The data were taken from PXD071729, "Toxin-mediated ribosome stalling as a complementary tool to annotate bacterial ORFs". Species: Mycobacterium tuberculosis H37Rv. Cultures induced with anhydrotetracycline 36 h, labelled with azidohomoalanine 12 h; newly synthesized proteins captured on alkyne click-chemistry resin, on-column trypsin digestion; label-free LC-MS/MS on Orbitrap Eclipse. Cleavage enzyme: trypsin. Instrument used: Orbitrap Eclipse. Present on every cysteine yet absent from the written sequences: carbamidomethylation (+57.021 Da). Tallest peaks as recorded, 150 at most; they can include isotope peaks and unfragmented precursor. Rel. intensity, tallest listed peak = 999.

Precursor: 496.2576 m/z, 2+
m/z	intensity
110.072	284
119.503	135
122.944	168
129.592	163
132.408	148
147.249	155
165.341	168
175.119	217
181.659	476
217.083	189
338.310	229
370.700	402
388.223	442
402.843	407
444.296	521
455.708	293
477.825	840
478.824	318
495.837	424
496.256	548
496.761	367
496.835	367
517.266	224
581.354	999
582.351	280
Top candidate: TDGHHAVVR
Probability: 98%
Modifications: none
Molecular formula: C41H66N16O13
Theoretical neutral mass: 990.4995 Da
Error: +1.1 ppm
Matched intensity: 41%
Bonds covered: 4 of 8
Measured neutral mass: 990.501 Da
Order not shown by the fragments: T1-D2, G3-H4, A6-V8
Assigned peaks: 581.354: y5 | 496.256: p++ | 444.296: y4 | 388.223: y7++ | 496.761: p++ 13C | 110.072: Imm-H | 175.119: y1 | 217.083: b2